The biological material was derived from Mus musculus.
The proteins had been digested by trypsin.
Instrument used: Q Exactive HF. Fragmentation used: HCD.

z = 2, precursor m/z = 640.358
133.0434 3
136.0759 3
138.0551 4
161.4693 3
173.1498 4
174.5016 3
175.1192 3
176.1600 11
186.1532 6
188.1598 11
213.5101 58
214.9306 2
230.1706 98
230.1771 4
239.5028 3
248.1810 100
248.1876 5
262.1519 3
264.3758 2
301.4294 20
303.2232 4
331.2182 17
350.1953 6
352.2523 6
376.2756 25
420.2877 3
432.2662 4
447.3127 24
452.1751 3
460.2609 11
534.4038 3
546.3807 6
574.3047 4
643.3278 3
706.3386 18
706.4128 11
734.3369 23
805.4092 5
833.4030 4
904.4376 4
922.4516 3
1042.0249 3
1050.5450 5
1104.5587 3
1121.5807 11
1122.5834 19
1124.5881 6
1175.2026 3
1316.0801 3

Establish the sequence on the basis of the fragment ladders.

Precursor at m/z 640.358 and 2+, hence neutral mass 1278.701 Da.

y ions: C-terminus first, starting mass water plus a proton (19.018):
y1 376.2756: +357.2578 = K(+229.16)
y2 447.3127: +71.0371 = A
y3 546.3807: +99.0680 = V
y4 706.4128: +160.0321 = C(+57.02)
Subtract the last y ion from the whole peptide (MH+): 573.30 = unidentified residues

b-ion ladder, read starting at the N-terminus, from a single proton (1.007):
b1 331.2182: +330.2109 = T with the terminal +229.16
b2 460.2609: +129.0427 = E
b3 574.3047: +114.0438 = N
b4 734.3369: +160.0322 = C(+57.02)
b5 833.4030: +99.0661 = V
b6 904.4376: +71.0346 = A
Step from the last b ion to MH+ less water: 357.26 = K(+229.16)

Assigned peptide (tmt)-TENC(cam)VAK(tmt), theoretical mass 1278.701 Da.

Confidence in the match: firm, 99%
Peak identities:
m/z 133.0434: immonium C(cam)
m/z 230.1706: tag ion
m/z 303.2232: a1
m/z 331.2182: b1
m/z 376.2756: y1
m/z 432.2662: a2
m/z 447.3127: y2
m/z 460.2609: b2
m/z 546.3807: y3
m/z 574.3047: b3
m/z 706.3386: a4
m/z 706.4128: y4
m/z 734.3369: b4
m/z 805.4092: a5
m/z 833.4030: b5
m/z 904.4376: b6